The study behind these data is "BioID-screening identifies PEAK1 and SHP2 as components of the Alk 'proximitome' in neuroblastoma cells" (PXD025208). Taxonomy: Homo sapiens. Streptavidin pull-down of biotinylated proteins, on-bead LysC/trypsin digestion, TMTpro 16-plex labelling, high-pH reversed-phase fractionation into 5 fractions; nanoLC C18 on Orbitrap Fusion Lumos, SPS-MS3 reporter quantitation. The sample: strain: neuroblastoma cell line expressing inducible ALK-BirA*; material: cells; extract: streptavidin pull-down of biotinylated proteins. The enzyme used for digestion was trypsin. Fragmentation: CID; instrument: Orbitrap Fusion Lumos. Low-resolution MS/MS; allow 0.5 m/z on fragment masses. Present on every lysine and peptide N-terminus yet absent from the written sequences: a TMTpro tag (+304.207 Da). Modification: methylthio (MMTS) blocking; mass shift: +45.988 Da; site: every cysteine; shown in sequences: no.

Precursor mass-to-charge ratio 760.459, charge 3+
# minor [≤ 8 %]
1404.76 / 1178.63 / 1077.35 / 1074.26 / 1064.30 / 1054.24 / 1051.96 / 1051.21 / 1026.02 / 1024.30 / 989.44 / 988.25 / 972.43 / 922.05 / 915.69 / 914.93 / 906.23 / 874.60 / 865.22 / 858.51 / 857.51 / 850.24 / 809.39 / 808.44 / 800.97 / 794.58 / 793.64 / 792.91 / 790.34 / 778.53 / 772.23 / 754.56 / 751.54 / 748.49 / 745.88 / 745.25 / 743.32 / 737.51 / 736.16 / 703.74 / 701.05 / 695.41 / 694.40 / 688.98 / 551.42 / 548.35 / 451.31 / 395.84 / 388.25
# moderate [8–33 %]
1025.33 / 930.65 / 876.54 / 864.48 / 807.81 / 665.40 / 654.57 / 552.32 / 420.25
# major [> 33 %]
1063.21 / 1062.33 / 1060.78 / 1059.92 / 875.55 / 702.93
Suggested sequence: DQFNYKPILTK
Posterior probability: 99%
Modifications: only the fixed ones
Molecular formula: C88[13C]21H174N18[15N]6O27
Monoisotopic mass: 2278.3507 Da
Intensity explained: 46%
Protein's organism: Homo sapiens
Residues the ladder does not order: none
Peaks accounted for:
451.31  y1
552.32  y2
665.40  y3
778.53  y4
875.55  y5
654.57  y6++
736.16  y7++
792.91  y8++
930.65  y10++
420.25  b1
548.35  b2
695.41  b3
972.43  b5
1404.76  b6
702.93  b6++
751.54  b7++
807.81  b8++
864.48  b9++
876.54  y5 isotope